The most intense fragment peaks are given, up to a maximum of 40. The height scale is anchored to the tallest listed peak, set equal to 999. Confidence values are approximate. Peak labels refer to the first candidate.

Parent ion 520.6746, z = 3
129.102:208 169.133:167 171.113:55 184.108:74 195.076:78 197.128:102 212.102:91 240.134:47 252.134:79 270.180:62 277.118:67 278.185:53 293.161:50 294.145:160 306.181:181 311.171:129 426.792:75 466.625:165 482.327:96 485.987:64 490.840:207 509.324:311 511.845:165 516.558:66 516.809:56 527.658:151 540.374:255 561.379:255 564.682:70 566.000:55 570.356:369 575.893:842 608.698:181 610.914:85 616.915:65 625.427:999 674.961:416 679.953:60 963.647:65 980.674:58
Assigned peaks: y11++ 625.427; y10++ 575.893; y12++ 674.961; y9++ 540.374; y1-H2O+ 129.102; y8++ 490.840; internal PV-CO 169.133; b3-NH3+ 294.145; b3+ 311.171; internal PV 197.128; y8-NH3++ 482.327; b2+ 212.102; b2-NH3+ 195.076; a2+ 184.108; y11-NH3++ 616.915; y8-NH3+ 963.647; internal VVA 270.180; y8+ 980.674; internal VA 171.113; b3-H2O+ 293.161
Possible sequences:
1. NPVVAVPVVLRRLK 90%
Elemental formula: C72H130N22O16 | Calculated mass: 1559.0035 Da | Bond coverage: 5 of 13 | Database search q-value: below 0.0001 | Residues the ladder does not order: N1-P2, P7-K14

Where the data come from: The sample under study is from Trichoplusia ni. Conditions of this sample: strain: High Five cells; material: purified recombinant human UBR4/KCMF1/CALM1 complex with copurified insect proteins; extract: HisTrap affinity and size-exclusion purification. Digestion was done with trypsin. The instrument in this experiment was Orbitrap Exploris 480; ions were fragmented by HCD.